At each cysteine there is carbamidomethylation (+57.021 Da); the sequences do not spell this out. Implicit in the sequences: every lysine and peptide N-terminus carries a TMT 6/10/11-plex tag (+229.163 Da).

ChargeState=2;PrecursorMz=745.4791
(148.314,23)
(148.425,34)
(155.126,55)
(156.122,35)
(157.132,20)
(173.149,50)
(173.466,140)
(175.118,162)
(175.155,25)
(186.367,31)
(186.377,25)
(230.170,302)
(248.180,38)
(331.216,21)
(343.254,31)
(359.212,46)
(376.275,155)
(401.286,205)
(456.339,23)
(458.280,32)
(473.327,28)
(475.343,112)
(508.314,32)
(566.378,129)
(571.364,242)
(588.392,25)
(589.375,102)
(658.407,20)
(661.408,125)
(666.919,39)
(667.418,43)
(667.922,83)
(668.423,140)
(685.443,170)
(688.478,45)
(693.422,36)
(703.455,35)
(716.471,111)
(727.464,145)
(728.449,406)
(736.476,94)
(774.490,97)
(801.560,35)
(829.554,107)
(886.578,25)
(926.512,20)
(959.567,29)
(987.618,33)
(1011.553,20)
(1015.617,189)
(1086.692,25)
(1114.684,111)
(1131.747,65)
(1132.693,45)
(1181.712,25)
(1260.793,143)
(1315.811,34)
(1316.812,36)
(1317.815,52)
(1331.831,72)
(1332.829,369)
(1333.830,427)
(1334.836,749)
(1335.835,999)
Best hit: EKLGEVK (high)
Modifications: only the fixed ones | Chemical formula: C59[13C]12H123N12[15N]3O18 | Theoretical neutral mass: 1488.9484 Da | Error: -3.2 ppm | Explained intensity: 25% | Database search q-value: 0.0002 | From protein: 60S ribosomal protein L4-like protein (CTHT_0061540, G0SFC3) | Location: 339-345
Interpreted peaks: 230.170 (tag ion), 331.216 (a(1)), 359.212 (b(1)), 376.275 (y(1)), 475.343 (y(2)), 508.314 (b(5) 2+), 566.378 (y(6) 2+), 661.408 (y(4)), 688.478 (a(2)), 716.471 (b(2)), 736.476 (parent-H2O 2+), 774.490 (y(5)), 801.560 (a(3)), 829.554 (b(3)), 886.578 (b(4)), 987.618 (a(5)), 1015.617 (b(5)), 1086.692 (a(6)), 1114.684 (b(6)), 1131.747 (y(6))

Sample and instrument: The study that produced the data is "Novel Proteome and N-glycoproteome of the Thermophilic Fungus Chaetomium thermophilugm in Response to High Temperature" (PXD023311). Biological source: Thermochaetoides thermophila. Recorded for this sample: strain: CGMCC 3.17990; material: mycelium; medium: CCM medium; time: 3 days growth; temperature: 30, 50 and 55 °C mixed in one TMT set; fraction: 3. The proteins were cleaved with trypsin. How were the spectra acquired? On Q Exactive Plus, using HCD.